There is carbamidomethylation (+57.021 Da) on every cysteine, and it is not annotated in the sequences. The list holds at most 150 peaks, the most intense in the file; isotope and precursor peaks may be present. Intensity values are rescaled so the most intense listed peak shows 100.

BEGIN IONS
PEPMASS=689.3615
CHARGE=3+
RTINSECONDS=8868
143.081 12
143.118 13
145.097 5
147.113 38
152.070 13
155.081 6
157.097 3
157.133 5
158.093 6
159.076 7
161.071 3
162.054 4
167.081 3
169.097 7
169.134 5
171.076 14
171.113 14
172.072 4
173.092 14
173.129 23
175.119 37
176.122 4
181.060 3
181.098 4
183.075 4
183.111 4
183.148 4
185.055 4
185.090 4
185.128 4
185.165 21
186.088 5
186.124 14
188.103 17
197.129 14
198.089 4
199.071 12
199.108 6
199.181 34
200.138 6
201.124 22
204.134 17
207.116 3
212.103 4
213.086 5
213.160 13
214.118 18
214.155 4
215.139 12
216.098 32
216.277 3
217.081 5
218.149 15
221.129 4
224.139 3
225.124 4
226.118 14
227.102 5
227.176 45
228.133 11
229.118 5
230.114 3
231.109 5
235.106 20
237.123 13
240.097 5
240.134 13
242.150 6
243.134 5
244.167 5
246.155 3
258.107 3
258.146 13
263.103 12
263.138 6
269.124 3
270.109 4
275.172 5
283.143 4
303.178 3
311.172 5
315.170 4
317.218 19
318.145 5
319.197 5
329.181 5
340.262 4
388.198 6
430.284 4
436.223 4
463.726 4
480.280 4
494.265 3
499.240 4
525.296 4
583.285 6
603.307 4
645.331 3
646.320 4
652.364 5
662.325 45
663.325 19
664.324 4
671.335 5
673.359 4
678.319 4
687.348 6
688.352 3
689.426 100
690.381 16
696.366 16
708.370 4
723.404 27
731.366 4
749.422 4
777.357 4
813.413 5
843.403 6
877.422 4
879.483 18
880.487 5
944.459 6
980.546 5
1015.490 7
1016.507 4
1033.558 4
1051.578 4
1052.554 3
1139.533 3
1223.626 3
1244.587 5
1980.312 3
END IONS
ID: KGFSYLM(ox)TAATGVATAYVAK (0.99)
Modified residues: oxidation on M7 | Formula: C94H148N22O28S | Share of listed intensity explained: 25% | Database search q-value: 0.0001 | Order not fixed by the main ion series: K1-G2, F3-Y5, T15-A16
Peaks accounted for: 147.11 [y1], 218.15 [y2], 317.22 [y3], 480.28 [y4], 652.36 [y6], 723.40 [y7], 879.48 [y9], 980.55 [y10], 1051.58 [y11], 186.12 [b2], 583.29 [b5], 696.37 [b6], 843.40 [b7], 944.46 [b8], 1015.49 [b9], 1244.59 [b12], 200.14 [y2-H2O], 201.12 [y2-NH3], 1033.56 [y11-H2O], 169.10 [b2-NH3], 158.09 [b3-H2O 2+], 283.14 [b5-H2O 2+], 463.73 [b8-H2O 2+], 499.24 [b9-H2O 2+], 212.10 [int. ATG-H2O], 228.13 [int. GVA], 230.11 [int. ATG], 240.13 [int. TGV-H2O], 258.15 [int. TGV], 329.18 [int. ATGV], 880.49 [y9 13C]

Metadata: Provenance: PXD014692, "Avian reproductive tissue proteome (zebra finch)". Species of origin: Taeniopygia guttata. Sample details: run type: fraction series; extract: RIPA buffer protein extract, SDS-PAGE in-gel tryptic digest. Protease for the digest: trypsin. Setup: Q Exactive, HCD.